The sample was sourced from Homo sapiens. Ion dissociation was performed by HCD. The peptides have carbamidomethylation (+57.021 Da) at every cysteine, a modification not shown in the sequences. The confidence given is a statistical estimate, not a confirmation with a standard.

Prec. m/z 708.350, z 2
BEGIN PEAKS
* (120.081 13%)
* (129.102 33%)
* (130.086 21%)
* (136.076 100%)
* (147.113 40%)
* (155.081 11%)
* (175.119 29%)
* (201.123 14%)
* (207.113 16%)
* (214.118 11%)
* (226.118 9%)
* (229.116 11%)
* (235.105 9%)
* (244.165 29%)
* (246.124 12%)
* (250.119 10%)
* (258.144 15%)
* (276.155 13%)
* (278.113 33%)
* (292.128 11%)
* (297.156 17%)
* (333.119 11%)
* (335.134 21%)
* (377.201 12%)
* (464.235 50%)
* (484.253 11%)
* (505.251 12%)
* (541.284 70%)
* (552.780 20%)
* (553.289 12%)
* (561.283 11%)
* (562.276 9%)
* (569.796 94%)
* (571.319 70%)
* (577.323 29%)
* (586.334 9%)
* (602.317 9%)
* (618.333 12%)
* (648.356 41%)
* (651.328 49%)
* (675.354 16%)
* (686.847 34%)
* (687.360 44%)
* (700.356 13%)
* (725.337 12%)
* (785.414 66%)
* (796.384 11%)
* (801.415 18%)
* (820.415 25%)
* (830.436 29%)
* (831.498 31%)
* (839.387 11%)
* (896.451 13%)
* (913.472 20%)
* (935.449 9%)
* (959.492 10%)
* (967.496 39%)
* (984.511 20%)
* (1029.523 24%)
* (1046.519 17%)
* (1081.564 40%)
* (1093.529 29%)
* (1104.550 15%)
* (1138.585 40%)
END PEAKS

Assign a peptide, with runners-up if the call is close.
(carb)-AYGPAQHAISTEK [confident]

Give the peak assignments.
{"y1-18": 129.102, "y1-17": 130.086, "Y immonium": 136.076, "y1": 147.113, "internal GP": 155.081, "internal IS": 201.123, "internal GPA": 226.118, "a2": 250.119, "y2-18": 258.144, "y2": 276.155, "b2": 278.113, "internal PAQ": 297.156, "b3": 335.134, "y3": 377.201, "y4": 464.235, "internal PAQHA": 505.251, "y10^2": 541.284, "y11-17^2": 561.283, "y11^2": 569.796, "y5": 577.323, "internal PAQHAI": 618.333, "y6": 648.356, "y12^2": 651.328, "y7": 785.414, "b8": 839.387, "y8-17": 896.451, "y8": 913.472, "y9": 984.511, "y10": 1081.564, "y11": 1138.585}

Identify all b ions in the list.
b2, b3 and b8.

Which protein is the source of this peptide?
14 kDa phosphohistidine phosphatase (PHPT1, Q9NRX4), residues 96 to 108.

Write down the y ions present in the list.
y1, y2, y3, y4, y5, y6, y7, y8, y9, y10, y11 and y12.

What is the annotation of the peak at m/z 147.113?
The peak at m/z 147.113 is the ion y1, which here means the last residue (K), charge 1+.